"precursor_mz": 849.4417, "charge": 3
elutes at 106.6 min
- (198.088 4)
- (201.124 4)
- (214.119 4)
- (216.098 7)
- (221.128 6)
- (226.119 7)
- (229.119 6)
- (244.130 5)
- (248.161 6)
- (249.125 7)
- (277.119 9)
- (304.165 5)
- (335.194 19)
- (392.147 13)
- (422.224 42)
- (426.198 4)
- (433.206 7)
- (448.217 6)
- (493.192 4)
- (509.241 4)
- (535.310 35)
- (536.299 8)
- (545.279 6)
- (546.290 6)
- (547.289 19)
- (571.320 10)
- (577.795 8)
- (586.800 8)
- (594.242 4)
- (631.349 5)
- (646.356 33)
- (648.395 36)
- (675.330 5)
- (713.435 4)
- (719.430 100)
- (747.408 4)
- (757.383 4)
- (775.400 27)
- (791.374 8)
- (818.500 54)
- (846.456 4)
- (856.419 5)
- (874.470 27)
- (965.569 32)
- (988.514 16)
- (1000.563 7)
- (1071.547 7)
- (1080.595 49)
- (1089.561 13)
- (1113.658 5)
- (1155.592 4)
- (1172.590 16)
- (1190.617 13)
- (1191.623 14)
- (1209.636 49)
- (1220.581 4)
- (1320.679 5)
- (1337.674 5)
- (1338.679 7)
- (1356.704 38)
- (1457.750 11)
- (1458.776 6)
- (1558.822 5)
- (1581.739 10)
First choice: DKGFVVEVNTTFEDFVAIISSTK
Confidence in the match: secure, 99%
Modifications: none
Monoisotopic mass: 2545.2952 Da
Cleavages seen: 19 of 22
Species: Homo sapiens
Precursor neutral mass: 2545.303 Da
Peak labels: 201.124 = IS internal | 214.119 = VN internal | 216.098 = b4-NH3++ | 221.128 = TF-CO internal | 226.119 = b2-H2O | 229.119 = VE internal | 244.130 = b2 | 248.161 = y2 | 249.125 = TF internal | 277.119 = FE internal | 304.165 = GFV internal | 335.194 = y3 | 392.147 = FED internal | 422.224 = y4 | 433.206 = DFVA internal | 448.217 = b4 | 493.192 = TFED internal | 535.310 = y5 | 545.279 = b10++ | 547.289 = b5 | 586.800 = b11-H2O++ | 646.356 = b6 | 648.395 = y6 | 719.430 = y7 | 747.408 = a7 | 757.383 = b7-H2O | 775.400 = b7 | 791.374 = b14++ | 818.500 = y8 | 874.470 = b8 | 965.569 = y9 | 988.514 = b9 | 1071.547 = b10-H2O | 1080.595 = y10 | 1089.561 = b10 | 1172.590 = b11-H2O | 1190.617 = b11 | 1191.623 = y11-H2O | 1209.636 = y11 | 1337.674 = b12 | 1338.679 = b12 isotope | 1356.704 = y12 | 1457.750 = y13 | 1581.739 = b14

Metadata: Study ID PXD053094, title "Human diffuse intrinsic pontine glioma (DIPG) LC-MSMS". The biological material was derived from Homo sapiens. Sample details: material: anti-Flag immunoprecipitate from whole-cell lysate; extract: Flag affinity pull-down, SDS-PAGE gel bands. Enzymatic digestion was performed using trypsin. The spectra come from Q Exactive HF, and fragmentation was by HCD.